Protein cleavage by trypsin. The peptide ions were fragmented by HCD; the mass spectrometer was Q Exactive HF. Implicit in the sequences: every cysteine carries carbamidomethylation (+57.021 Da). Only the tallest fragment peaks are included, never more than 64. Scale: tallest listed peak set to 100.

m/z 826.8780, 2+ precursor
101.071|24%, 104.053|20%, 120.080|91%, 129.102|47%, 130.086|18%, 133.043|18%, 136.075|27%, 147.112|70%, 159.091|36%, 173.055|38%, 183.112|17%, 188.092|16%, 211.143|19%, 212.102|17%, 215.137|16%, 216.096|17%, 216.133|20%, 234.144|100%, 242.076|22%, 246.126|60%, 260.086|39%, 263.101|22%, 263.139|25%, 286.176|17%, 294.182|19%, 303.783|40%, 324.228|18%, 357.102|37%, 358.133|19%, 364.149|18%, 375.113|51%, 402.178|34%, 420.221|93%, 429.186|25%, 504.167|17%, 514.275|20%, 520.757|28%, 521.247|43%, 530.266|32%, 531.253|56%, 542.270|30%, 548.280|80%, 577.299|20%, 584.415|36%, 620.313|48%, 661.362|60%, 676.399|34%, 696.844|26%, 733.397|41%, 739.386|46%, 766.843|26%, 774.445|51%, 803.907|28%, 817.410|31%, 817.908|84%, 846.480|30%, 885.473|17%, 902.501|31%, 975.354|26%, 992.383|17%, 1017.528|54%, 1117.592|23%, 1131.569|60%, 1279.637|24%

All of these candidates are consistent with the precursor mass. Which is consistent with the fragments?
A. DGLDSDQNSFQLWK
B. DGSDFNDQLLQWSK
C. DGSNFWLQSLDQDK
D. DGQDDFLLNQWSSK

Answer: B
Looking at matched b and y ions, we get 2 for A, 13 for B, 4 for C and 3 for D.

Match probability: 0.99
Peak annotations:
Q immonium 101.071
F immonium 120.080
y1-H2O 129.102
y1-NH3 130.086
y1 147.112
W immonium 159.091
b2 173.055
y2-H2O 216.133
y2 234.144
b3-H2O 242.076
b3 260.086
int(DF) 263.101
b4-H2O 357.102
int(NDQ) 358.133
b4 375.113
int(QWS) 402.178
y3 420.221
b5-H2O 504.167
y4-H2O 530.266
y4-NH3 531.253
y4 548.280
y5 661.362
y6 774.445
y7-NH3 885.473
y7 902.501
b9-NH3 975.354
b9 992.383
y8 1017.528
y9 1131.569